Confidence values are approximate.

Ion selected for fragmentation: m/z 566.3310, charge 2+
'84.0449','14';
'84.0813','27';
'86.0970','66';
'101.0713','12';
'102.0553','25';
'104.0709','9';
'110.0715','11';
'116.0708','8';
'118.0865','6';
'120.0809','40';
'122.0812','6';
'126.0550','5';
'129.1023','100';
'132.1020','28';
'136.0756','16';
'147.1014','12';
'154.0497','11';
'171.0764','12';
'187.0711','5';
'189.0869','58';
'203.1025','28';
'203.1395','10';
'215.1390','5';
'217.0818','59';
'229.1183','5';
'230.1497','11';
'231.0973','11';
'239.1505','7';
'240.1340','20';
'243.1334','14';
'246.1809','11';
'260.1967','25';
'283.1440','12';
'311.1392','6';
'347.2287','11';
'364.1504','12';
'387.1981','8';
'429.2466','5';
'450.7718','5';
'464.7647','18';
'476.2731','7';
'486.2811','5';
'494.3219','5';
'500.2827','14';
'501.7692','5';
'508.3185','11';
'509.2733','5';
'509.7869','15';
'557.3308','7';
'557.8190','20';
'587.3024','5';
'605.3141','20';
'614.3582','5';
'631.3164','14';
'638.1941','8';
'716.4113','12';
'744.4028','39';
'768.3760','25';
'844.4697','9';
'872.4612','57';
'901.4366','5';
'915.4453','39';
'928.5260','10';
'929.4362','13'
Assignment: TERPFIQKL (prob. 99%)
Theoretical neutral mass: 1130.6448 Da; Explained intensity: 39%; Cleavages seen: 6 of 8; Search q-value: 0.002; From protein: Autophagy protein 5 (ATG5, Q9H1Y0); Species: Homo sapiens; Order not fixed by the main ion series: T1-E2, P4-F5
Matched peaks:
* 132.1020 = y1
* 260.1967 = y2
* 231.0973 = b2
* 387.1981 = b3
* 631.3164 = b5
* 744.4028 = b6
* 872.4612 = b7
* 203.1025 = a2
* 716.4113 = a6
* 844.4697 = a7
* 557.8190 = precursor-17^2
* 84.0449 = imm E-18
* 84.0813 = imm K-17
* 86.0970 = imm L/I
* 101.0713 = imm Q
* 102.0553 = imm E
* 120.0809 = imm F

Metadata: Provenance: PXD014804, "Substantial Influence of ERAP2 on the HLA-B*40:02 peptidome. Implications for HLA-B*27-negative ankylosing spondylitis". Biological source: Homo sapiens. Recorded for this sample: strain: HMy2.C1R transfected with HLA-B*40:02; material: B lymphoblastoid cells; extract: HLA class I-bound peptides (W6/32 immunoaffinity, acid elution). Enzyme: none (no digestion step). The measurements used Q Exactive as the mass spectrometer and HCD for fragmentation.